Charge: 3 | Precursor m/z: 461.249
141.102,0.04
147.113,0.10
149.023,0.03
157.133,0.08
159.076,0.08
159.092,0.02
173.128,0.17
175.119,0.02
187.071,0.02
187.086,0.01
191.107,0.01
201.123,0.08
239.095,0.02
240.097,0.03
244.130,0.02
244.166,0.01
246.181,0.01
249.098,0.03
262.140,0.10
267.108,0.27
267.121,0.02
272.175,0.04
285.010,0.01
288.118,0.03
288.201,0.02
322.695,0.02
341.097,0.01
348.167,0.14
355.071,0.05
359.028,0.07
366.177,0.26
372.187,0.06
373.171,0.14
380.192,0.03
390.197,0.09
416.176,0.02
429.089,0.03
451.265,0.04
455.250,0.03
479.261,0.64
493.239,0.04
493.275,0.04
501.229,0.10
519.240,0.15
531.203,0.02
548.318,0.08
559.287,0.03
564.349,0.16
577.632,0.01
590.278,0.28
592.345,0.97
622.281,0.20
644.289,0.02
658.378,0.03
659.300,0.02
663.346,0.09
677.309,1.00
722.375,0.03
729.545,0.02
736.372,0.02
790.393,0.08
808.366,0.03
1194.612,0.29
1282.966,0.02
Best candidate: HEVLLISAEQDK (firm)
PTMs: none
Molecular formula: C60H100N16O21
Theoretical neutral mass: 1380.7249 Da
Organism: Mus musculus
Observed mass: 1380.725 Da
Identified fragments:
* 677.309 = y6
* 592.345 = b5
* 479.261 = b4
* 590.278 = y5
* 267.108 = b2
* 366.177 = b3
* 173.128 = internal IS-CO
* 564.349 = a5
* 519.240 = y4
* 348.167 = b3-H2O
* 373.171 = y3-NH3
* 262.140 = y2
* 501.229 = y4-H2O
* 147.113 = y1
* 390.197 = y3
* 159.076 = internal SA
* 201.123 = internal IS
* 790.393 = y7
* 372.187 = y3-H2O
* 451.265 = a4
* 288.118 = internal SAE
* 249.098 = b2-H2O
* 455.250 = precursor-H2O(3+)
* 659.300 = y6-H2O
* 244.130 = y2-H2O
* 416.176 = internal SAEQ
* 187.086 = y3-NH3(2+)

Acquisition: The sample material stems from Mus musculus. Sample details: material: RNA pull-down eluate from differentiated neuronal cell lysate; extract: desthiobiotinylated RNA affinity purification. Cleavage enzyme: trypsin. Note that the instrument was Q Exactive HF. Charge deconvolution was applied to those fragments whose charge was readable.